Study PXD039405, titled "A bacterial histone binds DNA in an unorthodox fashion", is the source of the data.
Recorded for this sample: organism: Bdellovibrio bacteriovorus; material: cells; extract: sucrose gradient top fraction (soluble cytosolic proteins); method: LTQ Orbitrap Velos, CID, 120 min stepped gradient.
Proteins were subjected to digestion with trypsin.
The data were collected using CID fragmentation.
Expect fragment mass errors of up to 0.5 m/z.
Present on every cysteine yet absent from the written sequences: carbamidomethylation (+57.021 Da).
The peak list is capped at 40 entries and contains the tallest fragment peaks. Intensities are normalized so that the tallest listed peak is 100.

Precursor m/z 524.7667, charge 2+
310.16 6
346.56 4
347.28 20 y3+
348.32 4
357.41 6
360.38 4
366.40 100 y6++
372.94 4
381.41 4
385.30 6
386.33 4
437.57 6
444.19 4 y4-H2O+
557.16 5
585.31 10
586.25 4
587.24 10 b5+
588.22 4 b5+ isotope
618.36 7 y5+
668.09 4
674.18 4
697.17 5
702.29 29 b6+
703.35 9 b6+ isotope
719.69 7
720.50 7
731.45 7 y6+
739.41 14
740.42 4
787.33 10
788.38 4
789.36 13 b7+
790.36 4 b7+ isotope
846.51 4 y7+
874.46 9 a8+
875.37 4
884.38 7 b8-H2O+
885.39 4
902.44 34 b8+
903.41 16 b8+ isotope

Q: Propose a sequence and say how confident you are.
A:
1. DSDLRDSIK | 0.99

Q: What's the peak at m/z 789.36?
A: m/z 789.36 is b7+: the first 7 residues (DSDLRDS), charge 1+.